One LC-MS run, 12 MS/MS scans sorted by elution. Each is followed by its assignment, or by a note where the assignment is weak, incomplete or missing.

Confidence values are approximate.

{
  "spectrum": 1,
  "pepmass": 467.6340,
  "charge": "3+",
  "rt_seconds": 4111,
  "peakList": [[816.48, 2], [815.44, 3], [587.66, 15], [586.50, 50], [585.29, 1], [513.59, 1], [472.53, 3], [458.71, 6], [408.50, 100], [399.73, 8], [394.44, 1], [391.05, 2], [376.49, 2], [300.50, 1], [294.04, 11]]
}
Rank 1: SEQLK(tmt)PLK(tmt) 70%
Peak assignments: 376.49: y_1; 586.50: y_3; 294.04: y_3++; 815.44: b_5; 408.50: b_5++; 399.73: b_5-H2O++ or b_5-NH3++; 587.66: y_3 M+1; 816.48: b_5 M+1

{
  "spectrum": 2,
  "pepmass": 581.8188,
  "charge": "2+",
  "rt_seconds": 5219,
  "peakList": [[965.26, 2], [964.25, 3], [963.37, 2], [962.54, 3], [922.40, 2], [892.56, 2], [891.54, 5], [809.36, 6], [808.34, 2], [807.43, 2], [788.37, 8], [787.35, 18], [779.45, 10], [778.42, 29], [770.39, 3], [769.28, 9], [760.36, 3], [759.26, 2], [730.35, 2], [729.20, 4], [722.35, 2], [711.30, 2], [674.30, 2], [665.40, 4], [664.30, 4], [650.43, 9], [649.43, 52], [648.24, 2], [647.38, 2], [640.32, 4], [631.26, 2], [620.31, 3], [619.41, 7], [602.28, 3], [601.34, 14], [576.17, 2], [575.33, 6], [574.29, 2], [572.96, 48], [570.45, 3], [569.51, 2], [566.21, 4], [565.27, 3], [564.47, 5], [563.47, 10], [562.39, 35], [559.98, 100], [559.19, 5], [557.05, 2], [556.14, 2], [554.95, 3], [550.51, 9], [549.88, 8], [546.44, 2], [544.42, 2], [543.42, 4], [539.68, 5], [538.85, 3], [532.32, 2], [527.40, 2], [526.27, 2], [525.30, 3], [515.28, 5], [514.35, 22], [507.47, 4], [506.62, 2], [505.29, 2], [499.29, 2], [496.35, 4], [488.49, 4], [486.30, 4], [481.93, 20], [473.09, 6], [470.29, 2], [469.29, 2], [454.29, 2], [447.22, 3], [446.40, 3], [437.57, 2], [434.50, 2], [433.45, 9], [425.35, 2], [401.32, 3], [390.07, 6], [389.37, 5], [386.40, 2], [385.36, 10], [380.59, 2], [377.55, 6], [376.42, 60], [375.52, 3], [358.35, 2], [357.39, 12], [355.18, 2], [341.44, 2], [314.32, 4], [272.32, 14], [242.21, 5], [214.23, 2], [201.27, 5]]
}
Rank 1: AEALESWK(tmt) 99%
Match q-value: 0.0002
Peak assignments: 376.42: y_1; 562.39: y_2; 649.43: y_3; 778.42: y_4; 891.54: y_5; 962.54: y_6; 481.93: y_6++; 201.27: b_2; 272.32: b_3; 385.36: b_4; 514.35: b_5; 601.34: b_6; 787.35: b_7; 496.35: b_5-H2O; 769.28: b_7-H2O; 572.96: precursor-H2O++; 377.55: y_1 M+1; 386.40: b_4 M+1; 515.28: b_5 M+1; 563.47: y_2 M+1; 602.28: b_6 M+1; 650.43: y_3 M+1; 770.39: b_7-H2O M+1; 779.45: y_4 M+1; 788.37: b_7 M+1; 892.56: y_5 M+1; 963.37: y_6 M+1

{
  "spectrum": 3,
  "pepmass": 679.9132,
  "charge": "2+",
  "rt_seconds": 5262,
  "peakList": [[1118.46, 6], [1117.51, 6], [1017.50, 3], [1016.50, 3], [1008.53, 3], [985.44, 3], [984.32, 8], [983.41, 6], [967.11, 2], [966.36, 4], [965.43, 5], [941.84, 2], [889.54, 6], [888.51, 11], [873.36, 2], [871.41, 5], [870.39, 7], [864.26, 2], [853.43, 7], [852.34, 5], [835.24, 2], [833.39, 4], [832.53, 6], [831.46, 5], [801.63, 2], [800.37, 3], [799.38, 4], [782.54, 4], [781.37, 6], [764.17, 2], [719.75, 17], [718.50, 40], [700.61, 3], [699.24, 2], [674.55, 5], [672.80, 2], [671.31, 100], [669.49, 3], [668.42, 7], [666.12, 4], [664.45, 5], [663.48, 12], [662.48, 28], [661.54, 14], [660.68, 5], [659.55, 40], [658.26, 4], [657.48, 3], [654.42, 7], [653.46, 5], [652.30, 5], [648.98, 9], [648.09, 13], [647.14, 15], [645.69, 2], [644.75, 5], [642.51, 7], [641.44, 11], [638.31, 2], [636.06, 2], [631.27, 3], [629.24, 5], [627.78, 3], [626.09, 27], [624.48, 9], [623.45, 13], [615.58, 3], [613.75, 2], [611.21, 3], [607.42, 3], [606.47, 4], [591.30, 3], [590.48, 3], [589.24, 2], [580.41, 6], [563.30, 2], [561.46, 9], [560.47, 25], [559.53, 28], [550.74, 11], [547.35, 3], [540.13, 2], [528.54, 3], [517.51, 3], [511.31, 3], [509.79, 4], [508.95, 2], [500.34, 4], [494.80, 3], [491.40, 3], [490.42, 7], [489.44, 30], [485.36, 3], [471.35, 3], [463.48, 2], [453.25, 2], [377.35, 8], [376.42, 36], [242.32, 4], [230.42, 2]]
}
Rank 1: LQTQGLGTALK(tmt) 99%
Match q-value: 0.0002
Peak assignments: 376.42: y_1; 489.44: y_2; 560.47: y_3; 661.54: y_4; 718.50: y_5; 888.51: y_7; 559.53: y_9++; 471.35: b_4; 641.44: b_6; 700.61: y_5-H2O; 453.25: b_4-H2O; 511.31: b_5-NH3; 623.45: b_6-H2O or y_10++; 671.31: precursor-H2O++; 377.35: y_1 M+1; 490.42: y_2 M+1; 561.46: y_3 M+1; 889.54: y_7 M+1

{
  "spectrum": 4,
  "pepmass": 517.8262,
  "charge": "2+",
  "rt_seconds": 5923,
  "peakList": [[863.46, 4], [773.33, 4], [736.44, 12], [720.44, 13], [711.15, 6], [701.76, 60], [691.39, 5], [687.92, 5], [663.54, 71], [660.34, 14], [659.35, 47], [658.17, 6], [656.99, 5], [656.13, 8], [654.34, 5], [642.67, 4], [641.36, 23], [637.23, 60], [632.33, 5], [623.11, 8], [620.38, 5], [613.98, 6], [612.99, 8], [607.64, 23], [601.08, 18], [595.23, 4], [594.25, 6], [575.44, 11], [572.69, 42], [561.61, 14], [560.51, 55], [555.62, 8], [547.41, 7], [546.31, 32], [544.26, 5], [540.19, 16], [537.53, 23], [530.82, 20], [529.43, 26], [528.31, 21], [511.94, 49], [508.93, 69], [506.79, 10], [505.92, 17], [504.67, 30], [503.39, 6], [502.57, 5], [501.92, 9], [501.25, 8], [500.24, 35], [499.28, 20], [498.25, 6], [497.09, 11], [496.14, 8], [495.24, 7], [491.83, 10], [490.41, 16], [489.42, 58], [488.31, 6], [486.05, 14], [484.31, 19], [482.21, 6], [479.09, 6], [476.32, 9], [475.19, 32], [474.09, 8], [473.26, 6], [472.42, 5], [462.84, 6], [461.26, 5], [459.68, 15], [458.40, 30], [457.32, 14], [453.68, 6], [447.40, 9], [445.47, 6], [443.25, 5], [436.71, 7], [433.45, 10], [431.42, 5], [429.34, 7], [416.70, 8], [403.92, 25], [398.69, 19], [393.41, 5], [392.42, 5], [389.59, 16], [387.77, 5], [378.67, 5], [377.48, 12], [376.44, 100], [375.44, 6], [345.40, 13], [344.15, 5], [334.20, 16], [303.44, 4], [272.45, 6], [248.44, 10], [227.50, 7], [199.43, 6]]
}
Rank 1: EVFVAIK(tmt) 98%
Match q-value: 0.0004
Peak assignments: 376.44: y_1; 489.42: y_2; 560.51: y_3; 403.92: y_5++; 475.19: b_4; 546.31: b_5; 472.42: y_2-NH3; 457.32: b_4-H2O; 528.31: b_5-H2O; 641.36: b_6-H2O; 659.35: y_4 or b_6; 508.93: precursor-H2O++; 377.48: y_1 M+1; 476.32: b_4 M+1; 490.41: y_2 M+1; 547.41: b_5 M+1; 561.61: y_3 M+1

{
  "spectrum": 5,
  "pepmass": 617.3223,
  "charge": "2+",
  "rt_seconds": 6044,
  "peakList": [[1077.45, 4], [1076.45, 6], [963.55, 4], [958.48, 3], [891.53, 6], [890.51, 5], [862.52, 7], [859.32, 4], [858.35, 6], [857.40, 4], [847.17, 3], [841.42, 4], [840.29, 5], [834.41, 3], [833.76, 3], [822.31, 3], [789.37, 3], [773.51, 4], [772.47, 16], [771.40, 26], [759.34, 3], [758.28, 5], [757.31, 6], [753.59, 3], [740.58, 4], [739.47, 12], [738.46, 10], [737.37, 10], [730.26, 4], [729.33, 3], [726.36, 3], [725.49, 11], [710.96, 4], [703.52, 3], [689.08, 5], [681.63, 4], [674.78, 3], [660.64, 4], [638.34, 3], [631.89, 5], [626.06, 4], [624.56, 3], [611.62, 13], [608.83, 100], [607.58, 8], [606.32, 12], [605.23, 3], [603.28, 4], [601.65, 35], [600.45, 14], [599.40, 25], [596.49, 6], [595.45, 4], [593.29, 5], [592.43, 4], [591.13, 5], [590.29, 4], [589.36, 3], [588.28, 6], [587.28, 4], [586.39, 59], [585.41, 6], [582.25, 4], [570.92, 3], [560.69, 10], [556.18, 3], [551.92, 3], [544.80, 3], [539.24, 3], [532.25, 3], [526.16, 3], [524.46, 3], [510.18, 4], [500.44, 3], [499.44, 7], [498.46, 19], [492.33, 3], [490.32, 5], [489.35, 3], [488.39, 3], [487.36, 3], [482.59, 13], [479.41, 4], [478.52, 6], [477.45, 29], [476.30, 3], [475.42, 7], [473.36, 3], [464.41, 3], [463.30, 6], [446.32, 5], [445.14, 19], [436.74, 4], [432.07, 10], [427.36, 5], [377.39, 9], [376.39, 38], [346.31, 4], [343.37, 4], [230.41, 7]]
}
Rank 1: EFSVYMTK(tmt) 98%
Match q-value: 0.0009
Peak assignments: 376.39: y_1; 477.45: y_2; 771.40: y_4; 463.30: b_4; 753.59: y_4-H2O; 346.31: b_3-H2O; 445.14: b_4-H2O; 739.47: b_6-H2O; 377.39: y_1 M+1; 446.32: b_4-H2O M+1; 478.52: y_2 M+1; 740.58: b_6-H2O M+1; 772.47: y_4 M+1

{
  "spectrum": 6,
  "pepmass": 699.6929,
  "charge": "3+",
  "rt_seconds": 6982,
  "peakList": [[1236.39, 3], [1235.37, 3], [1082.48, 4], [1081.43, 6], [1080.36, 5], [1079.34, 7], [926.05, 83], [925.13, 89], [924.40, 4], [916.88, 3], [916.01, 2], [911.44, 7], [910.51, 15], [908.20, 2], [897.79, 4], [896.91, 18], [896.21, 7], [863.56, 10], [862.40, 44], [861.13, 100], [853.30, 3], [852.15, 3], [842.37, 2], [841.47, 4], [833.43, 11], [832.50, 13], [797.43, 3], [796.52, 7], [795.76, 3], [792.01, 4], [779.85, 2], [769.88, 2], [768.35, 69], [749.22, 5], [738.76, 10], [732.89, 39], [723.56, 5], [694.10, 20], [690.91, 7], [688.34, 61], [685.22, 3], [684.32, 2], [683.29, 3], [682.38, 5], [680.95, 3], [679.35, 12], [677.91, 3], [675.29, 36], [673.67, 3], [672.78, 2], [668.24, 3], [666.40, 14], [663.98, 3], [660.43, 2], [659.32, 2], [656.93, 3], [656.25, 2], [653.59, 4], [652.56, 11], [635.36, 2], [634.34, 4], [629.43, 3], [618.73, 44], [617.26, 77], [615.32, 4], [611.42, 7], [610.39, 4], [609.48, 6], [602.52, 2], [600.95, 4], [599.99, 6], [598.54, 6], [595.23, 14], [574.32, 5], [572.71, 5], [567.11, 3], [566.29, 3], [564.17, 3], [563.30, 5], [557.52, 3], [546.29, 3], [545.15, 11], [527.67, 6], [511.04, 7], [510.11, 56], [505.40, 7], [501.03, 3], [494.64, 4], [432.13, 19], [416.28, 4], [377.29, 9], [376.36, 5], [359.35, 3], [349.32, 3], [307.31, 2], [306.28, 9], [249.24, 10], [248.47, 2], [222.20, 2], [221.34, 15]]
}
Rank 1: TFGAGEADC(cam)GLRPLFEK(tmt) 99%
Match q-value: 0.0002
Peak assignments: 376.36: y_1; 505.40: y_2; 652.56: y_3; 862.40: y_5; 432.13: y_5++; 510.11: y_6++; 595.23: y_8++; 675.29: y_9++; 732.89: y_10++; 768.35: y_11++; 832.50: y_12++; 861.13: y_13++; 896.91: y_14++; 925.13: y_15++; 617.26: y_15+++; 249.24: b_2; 306.28: b_3; 377.29: b_4; 563.30: b_6; 749.22: b_8; 1079.34: b_11; 618.73: b_12++; 545.15: b_6-H2O; 694.10: precursor-H2O+++; 546.29: b_6-H2O M+1; 653.59: y_3 M+1; 863.56: y_5 M+1; 1080.36: b_11 M+1

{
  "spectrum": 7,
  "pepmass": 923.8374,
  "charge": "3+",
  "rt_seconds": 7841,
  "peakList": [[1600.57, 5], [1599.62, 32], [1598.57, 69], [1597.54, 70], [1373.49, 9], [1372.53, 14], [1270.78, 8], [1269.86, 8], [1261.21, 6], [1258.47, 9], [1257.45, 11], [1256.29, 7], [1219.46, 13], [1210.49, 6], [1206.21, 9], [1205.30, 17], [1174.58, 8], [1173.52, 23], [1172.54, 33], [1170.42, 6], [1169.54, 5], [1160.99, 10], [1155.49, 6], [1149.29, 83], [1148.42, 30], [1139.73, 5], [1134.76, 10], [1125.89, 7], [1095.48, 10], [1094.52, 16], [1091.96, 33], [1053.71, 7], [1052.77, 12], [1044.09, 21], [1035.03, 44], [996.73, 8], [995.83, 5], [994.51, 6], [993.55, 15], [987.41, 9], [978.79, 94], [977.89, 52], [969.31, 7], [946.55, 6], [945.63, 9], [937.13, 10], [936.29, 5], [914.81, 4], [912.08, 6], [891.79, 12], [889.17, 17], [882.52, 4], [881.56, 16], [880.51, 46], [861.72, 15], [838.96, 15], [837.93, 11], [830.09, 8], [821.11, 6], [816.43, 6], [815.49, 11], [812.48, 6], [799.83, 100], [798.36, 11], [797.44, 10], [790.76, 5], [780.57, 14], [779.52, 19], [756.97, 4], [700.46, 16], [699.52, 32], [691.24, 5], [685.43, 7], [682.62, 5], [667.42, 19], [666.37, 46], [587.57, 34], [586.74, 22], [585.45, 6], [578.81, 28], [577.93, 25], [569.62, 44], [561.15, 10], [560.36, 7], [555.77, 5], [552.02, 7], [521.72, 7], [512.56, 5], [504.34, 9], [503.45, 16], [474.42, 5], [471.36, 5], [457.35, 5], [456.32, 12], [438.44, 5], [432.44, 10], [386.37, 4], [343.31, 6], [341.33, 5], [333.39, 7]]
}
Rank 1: STATINNIK(tmt)PGADYTITLYAVTGR 99%
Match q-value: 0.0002
Peak assignments: 432.44: y_4; 503.45: y_5; 666.37: y_6; 779.52: y_7; 880.51: y_8; 993.55: y_9; 1094.52: y_10; 1372.53: y_12; 1597.54: y_15; 799.83: y_15++; 977.89: y_16++; 1035.03: y_17++; 1091.96: y_18++; 1205.30: y_20++; 474.42: b_5; 815.49: b_8; 1172.54: b_9; 586.74: b_9++; 699.52: b_12++; 756.97: b_13++; 889.17: b_15++; 945.63: b_16++; 1052.77: b_18++; 1219.46: b_21++; 456.32: b_5-H2O; 685.43: b_7-NH3; 797.44: b_8-H2O; 560.36: a_6; 1269.86: b_22++ or b_10; 457.35: b_5-H2O M+1; 667.42: y_6 M+1; 816.43: b_8 M+1; 881.56: y_8 M+1; 994.51: y_9 M+1; 1095.48: y_10 M+1; 1173.52: b_9 M+1; 1373.49: y_12 M+1; 1598.57: y_15 M+1

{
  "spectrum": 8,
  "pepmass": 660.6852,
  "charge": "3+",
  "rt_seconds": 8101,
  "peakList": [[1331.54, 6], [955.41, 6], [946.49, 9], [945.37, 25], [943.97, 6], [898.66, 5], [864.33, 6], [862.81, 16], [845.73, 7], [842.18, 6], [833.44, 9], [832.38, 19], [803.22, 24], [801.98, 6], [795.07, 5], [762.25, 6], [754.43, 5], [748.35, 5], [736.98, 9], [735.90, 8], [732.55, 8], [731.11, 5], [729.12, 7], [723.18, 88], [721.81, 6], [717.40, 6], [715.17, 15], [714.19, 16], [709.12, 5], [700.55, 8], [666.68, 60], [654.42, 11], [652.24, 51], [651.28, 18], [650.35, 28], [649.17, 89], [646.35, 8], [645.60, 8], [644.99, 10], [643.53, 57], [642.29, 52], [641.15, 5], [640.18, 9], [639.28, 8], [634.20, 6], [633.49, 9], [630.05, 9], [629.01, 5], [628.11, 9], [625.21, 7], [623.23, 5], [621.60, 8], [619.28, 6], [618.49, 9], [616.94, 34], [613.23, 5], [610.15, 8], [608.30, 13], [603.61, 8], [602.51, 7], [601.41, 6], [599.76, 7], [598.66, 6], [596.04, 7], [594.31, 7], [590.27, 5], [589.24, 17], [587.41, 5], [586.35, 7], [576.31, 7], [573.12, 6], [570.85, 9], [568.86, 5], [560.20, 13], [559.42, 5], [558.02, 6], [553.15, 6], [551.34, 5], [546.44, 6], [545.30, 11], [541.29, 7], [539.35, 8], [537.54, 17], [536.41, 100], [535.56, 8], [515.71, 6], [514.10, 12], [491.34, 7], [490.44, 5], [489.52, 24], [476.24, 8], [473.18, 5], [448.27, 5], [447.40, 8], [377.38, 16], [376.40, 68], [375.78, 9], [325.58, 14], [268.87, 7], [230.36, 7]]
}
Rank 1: DLGGRDDLLYNVIC(cam)K(tmt) 99%
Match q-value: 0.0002
Peak assignments: 376.40: y_1; 536.41: y_2; 649.17: y_3; 325.58: y_3++; 862.81: y_5; 560.20: b_10++; 616.94: b_11++; 666.68: b_12++; 723.18: b_13++; 803.22: b_14++; 732.55: y_10-H2O++; 714.19: b_13-H2O++; 377.38: y_1 M+1; 537.54: y_2 M+1; 650.35: y_3 M+1

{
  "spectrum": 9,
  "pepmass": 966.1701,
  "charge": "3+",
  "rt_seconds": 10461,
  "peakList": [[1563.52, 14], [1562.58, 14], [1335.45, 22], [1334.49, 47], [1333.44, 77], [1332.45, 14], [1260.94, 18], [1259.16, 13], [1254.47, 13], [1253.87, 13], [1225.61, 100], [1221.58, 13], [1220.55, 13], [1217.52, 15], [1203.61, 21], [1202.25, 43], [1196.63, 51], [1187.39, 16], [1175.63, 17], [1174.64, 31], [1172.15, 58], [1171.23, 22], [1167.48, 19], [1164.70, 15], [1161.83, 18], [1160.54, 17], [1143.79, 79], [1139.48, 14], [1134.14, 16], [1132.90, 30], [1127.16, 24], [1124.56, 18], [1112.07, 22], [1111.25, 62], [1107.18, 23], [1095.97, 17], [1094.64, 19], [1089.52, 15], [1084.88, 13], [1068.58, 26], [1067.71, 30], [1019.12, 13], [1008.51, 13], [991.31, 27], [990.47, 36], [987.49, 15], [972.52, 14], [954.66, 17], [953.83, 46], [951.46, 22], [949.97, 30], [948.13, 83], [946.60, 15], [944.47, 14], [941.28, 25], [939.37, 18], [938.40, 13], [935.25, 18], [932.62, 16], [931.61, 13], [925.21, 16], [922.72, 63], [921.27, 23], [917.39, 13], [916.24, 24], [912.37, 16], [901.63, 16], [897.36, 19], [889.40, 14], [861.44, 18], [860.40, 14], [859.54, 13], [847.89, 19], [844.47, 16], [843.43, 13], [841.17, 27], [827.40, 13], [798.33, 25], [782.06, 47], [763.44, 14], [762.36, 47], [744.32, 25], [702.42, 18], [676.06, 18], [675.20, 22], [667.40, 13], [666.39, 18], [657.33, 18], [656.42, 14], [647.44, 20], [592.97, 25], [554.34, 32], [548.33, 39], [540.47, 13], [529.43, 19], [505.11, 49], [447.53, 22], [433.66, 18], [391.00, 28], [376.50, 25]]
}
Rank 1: no reliable match

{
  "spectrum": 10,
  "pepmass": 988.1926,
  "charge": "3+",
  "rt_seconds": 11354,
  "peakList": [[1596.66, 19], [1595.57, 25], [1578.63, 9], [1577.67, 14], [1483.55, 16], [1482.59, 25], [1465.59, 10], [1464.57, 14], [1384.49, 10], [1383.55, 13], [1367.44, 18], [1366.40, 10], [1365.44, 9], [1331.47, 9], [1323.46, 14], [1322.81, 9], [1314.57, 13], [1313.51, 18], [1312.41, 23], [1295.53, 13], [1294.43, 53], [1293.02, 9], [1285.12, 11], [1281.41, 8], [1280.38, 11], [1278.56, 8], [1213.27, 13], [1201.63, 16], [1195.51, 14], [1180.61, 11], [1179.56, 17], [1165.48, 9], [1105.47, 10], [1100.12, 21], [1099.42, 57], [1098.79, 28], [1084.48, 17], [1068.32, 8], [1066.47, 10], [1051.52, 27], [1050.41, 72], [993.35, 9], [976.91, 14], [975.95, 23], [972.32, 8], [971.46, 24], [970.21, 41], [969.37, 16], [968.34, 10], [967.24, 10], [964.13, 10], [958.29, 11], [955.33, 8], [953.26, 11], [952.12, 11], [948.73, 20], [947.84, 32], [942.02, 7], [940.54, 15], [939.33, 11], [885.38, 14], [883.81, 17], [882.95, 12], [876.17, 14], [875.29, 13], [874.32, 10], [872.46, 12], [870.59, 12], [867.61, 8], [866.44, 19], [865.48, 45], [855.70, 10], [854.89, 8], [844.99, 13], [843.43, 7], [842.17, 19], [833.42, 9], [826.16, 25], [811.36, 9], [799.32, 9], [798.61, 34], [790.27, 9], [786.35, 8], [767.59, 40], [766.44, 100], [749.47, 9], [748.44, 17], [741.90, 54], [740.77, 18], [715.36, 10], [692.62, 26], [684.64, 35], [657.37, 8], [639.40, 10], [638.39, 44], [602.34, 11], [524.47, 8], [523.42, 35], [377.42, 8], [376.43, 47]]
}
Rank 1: VSMPTENIVLEVAVLSTEGQVQDFK(tmt) 99%
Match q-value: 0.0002
Peak assignments: 376.43: y_1; 523.42: y_2; 638.39: y_3; 766.44: y_4; 865.48: y_5; 993.35: y_6; 1050.41: y_7; 1179.56: y_8; 684.64: y_10++; 826.16: y_13++; 1323.46: y_22++; 872.46: b_8; 971.46: b_9; 1084.48: b_10; 692.62: b_13++; 741.90: b_14++; 798.61: b_15++; 842.17: b_16++; 1099.42: b_21++; 1294.43: b_24++; 748.44: y_4-H2O; 1066.47: b_10-H2O; 1195.51: b_11-H2O; 947.84: b_18-H2O++; 377.42: y_1 M+1; 524.47: y_2 M+1; 639.40: y_3 M+1; 749.47: y_4-H2O M+1; 767.59: y_4 M+1; 866.44: y_5 M+1; 972.32: b_9 M+1; 1051.52: y_7 M+1; 1180.61: y_8 M+1

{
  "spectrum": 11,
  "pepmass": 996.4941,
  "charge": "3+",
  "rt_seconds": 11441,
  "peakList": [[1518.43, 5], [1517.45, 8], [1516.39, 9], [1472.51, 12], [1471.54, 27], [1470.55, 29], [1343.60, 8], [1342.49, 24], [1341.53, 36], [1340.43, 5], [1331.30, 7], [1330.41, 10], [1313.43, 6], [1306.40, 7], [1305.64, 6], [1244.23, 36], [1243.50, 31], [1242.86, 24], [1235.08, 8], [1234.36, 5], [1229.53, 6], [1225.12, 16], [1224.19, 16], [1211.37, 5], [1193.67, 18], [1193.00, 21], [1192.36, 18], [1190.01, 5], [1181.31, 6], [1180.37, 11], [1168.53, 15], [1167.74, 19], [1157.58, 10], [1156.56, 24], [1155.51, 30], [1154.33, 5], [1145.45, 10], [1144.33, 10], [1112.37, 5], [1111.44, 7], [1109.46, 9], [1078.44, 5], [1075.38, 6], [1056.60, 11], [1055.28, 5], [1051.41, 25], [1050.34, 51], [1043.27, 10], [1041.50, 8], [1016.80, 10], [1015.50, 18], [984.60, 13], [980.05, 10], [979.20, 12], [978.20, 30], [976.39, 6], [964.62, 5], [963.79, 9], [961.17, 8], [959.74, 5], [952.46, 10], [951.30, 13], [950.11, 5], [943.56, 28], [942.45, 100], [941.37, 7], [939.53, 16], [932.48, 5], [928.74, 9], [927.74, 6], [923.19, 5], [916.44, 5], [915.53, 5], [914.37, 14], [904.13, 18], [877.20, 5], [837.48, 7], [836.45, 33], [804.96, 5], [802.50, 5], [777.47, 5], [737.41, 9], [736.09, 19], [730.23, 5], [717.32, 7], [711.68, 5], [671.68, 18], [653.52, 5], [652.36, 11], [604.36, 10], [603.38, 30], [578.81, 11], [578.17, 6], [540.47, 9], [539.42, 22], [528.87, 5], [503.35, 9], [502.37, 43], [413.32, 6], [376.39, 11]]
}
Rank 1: (tmt)-LPLAGEM(ox)VVWEPALEDC(cam)EVTPVTDA selected as M+1 85%; (tmt)-LP(ox)LAGEMVVWEPALEDC(cam)EVTPVTDA selected as M+1 5%
The fragments leave the site open.
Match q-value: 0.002
Peak assignments (first sequence): 502.37: y_5; 603.38: y_6; 1516.39: y_14; 1056.60: b_8; 1155.51: b_9; 1470.55: b_11; 1078.44: b_17++; 1193.00: b_19++; 1243.50: b_20++; 1341.53: b_10 or b_22++; 503.35: y_5 M+1; 604.36: y_6 M+1; 1156.56: b_9 M+1; 1471.54: b_11 M+1; 1517.45: y_14 M+1

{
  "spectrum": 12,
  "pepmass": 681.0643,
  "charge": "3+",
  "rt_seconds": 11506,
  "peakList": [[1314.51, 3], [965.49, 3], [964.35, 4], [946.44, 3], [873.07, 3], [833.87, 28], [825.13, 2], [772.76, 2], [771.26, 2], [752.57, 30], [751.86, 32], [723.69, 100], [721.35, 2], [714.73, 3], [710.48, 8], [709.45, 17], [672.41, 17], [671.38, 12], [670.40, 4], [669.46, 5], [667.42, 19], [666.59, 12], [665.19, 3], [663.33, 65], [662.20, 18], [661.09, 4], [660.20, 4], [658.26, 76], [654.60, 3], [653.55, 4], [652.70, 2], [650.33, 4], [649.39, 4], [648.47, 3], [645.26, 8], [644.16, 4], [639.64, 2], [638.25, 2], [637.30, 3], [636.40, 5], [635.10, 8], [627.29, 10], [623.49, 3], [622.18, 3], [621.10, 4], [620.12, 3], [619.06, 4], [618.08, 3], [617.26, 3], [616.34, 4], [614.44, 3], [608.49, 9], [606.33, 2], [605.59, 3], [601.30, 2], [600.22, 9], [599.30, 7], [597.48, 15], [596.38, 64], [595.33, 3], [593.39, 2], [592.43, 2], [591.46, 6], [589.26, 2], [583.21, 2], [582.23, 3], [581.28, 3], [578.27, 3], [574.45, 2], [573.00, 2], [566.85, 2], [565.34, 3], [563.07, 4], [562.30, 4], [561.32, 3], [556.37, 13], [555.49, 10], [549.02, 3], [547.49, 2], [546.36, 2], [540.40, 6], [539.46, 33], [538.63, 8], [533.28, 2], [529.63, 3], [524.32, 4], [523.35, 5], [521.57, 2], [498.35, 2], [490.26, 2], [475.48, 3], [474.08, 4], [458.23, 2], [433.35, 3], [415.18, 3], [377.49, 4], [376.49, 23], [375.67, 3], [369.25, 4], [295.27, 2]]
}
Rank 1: SPVTLTAYIVTSVLGYK(tmt) 99%
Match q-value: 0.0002
Peak assignments: 376.49: y_1; 539.46: y_2; 596.38: y_3; 709.45: y_4; 498.35: b_5; 599.30: b_6; 723.69: b_14++; 751.86: b_15++; 833.87: b_16++; 608.49: b_12-H2O++; 658.26: b_13-H2O++; 377.49: y_1 M+1; 540.40: y_2 M+1; 597.48: y_3 M+1; 710.48: y_4 M+1

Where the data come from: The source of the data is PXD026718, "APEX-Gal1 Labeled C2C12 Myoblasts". The sample material stems from Mus musculus. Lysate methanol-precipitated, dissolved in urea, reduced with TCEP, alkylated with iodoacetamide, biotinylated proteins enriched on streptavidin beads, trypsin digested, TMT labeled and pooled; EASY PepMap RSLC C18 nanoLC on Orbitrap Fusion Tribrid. Protease: trypsin. The instrument was Orbitrap Fusion, and the fragmentation method was CID. Low-resolution MS/MS; allow 0.5 m/z on fragment masses.